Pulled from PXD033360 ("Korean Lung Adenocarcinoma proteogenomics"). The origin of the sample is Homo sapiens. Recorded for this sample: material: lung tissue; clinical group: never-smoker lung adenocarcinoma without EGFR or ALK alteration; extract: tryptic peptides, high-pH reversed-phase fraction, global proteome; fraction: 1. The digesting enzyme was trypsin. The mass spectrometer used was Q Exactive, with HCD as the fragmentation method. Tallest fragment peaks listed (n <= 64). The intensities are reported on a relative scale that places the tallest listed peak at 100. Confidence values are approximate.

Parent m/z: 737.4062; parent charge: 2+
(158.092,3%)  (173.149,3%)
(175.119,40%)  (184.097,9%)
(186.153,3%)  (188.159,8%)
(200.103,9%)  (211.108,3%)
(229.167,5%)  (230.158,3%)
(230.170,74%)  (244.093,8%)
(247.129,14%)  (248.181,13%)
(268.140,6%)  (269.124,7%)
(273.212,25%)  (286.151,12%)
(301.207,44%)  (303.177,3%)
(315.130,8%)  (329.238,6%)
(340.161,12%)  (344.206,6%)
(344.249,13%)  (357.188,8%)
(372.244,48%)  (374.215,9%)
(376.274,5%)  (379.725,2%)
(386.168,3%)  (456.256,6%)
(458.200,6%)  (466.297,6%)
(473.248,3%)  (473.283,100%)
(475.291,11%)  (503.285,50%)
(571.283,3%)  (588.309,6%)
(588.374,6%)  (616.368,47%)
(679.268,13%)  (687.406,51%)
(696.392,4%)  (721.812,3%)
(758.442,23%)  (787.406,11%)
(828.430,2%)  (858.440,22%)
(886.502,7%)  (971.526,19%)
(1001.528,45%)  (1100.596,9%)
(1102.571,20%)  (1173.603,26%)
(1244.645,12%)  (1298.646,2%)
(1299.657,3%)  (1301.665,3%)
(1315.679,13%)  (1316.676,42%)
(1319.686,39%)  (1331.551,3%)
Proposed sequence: (+229.16)-AAMLAAQDVAQR [near certain]
PTMs: a TMT 6/10/11-plex tag on the N-terminus
Calculated mass: 1472.7972 Da
Error: +0.4 ppm
Explained intensity: 75%
Cleavages seen: 11 of 11
Species: Homo sapiens
Cleavage: one end was not made by the enzyme
Marked peaks:
175.119  y1+
303.177  y2+
374.215  y3+
473.283  y4+
588.309  y5+
787.406  y7+
858.440  y8+
971.526  y9+
1102.571  y10+
1173.603  y11+
301.207  b1+
372.244  b2+
503.285  b3+
616.368  b4+
687.406  b5+
758.442  b6+
886.502  b7+
1001.528  b8+
1100.596  b9+
158.092  y1-NH3+
286.151  y2-NH3+
357.188  y3-NH3+
456.256  y4-NH3+
571.283  y5-NH3+
273.212  a1+
344.249  a2+
475.291  a3+
588.374  a4+
200.103  int(AQ)
244.093  int(QD)
315.130  int(AQD)
386.168  int(AAQD)
230.170  tag ion